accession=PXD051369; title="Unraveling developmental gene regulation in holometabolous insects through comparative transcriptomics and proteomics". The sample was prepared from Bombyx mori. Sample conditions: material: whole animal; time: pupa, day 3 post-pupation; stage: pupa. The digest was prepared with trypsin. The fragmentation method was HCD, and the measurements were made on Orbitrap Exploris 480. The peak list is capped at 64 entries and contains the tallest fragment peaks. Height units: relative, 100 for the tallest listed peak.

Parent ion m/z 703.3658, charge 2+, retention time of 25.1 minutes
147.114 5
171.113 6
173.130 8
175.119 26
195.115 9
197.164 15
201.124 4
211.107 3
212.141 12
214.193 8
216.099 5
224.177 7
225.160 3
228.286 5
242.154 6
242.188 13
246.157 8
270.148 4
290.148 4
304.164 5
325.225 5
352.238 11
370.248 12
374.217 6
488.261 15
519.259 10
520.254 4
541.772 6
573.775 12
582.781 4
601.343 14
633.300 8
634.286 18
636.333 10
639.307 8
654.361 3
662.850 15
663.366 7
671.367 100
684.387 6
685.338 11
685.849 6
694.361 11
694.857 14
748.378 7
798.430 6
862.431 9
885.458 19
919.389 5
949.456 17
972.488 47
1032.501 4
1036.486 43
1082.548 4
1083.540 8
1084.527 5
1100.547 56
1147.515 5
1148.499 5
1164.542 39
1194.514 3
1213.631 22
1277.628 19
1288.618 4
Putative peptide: KIQSSNM[Oxidation]LNQAR
Confidence in the match: confident, 99%
Modified residues: oxidation on M7 | Elemental formula: C56H100N20O20S | Theoretical neutral mass: 1404.7143 Da | Intensity explained: 70% | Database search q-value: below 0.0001 | Protein: V-type proton ATPase subunit E (732990, Q1HPS9) | Protein positions: 69-80 | Protein's organism: Bombyx mori
Ions assigned: 175.119: y1; 214.193: a2; 224.177: b2-H2O; 225.160: b2-NH3; 242.188: b2; 246.157: y2; 352.238: b3-H2O; 370.248: b3; 374.217: y3; 488.261: y4; 573.775: y10-H2O++; 582.781: y10++; 601.343: y5; 639.307: y11++; 671.367: precursor-CH4SO++; 694.361: precursor-H2O++; 694.857: precursor-NH3++; 748.378: y6; 862.431: y7; 885.458: y8-CH4SO; 949.456: y8; 972.488: y9-CH4SO; 1032.501: b9; 1036.486: y9; 1100.547: y10-CH4SO; 1147.515: y10-NH3; 1164.542: y10; 1213.631: y11-CH4SO; 1277.628: y11